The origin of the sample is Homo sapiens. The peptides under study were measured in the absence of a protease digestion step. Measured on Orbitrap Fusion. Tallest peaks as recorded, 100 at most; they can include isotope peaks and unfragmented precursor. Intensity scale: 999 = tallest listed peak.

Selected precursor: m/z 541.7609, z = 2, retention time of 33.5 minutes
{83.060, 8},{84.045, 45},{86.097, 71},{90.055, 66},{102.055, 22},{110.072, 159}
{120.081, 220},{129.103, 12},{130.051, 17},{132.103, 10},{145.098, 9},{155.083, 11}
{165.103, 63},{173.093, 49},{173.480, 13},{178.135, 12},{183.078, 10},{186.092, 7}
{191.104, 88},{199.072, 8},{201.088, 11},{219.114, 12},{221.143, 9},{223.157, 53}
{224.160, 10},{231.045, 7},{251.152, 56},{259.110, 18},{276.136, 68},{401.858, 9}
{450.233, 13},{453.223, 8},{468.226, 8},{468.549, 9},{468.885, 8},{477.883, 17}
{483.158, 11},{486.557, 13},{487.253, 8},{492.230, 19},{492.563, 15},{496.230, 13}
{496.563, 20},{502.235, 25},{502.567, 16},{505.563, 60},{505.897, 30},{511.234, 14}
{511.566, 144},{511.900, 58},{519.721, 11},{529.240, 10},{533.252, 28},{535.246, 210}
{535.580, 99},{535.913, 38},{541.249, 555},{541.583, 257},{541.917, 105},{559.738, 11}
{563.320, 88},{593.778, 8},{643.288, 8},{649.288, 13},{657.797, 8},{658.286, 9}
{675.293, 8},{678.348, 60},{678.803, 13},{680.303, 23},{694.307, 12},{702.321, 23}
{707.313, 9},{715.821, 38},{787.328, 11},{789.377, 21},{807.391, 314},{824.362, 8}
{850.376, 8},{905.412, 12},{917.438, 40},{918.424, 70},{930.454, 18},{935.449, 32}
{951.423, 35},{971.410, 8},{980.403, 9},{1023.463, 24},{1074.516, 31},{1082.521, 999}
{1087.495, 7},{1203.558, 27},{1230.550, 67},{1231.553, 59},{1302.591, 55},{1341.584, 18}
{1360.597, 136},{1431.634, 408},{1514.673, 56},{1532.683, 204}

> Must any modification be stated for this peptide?
No modification to report.

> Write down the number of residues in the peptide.
Peptide length = 9 residues.

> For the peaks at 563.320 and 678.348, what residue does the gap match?
That is a gap of 115.028, so it matches aspartate (D) (residue mass 115.027).

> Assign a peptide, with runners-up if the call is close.
#1 FQEDSRSTL (99%)

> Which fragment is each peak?
132.103 y1, 563.320 y5, 678.348 y6, 807.391 y7, 935.449 y8, 468.226 y8^2+, 276.136 b2, 850.376 b7, 951.423 b8, 789.377 y7-H2O, 917.438 y8-H2O, 918.424 y8-NH3, 259.110 b2-NH3, 533.252 precursor-NH3^2+, 1082.521 precursor, 84.045 immonium E-H2O, 86.097 immonium L/I, 102.055 immonium E, 120.081 immonium F

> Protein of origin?
Protein PRR14L (PRR14L, Q5THK1), residues 1088 to 1096.

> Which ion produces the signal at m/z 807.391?
That's y7 at m/z 807.391, in other words the last 7 residues (EDSRSTL), charge 1+.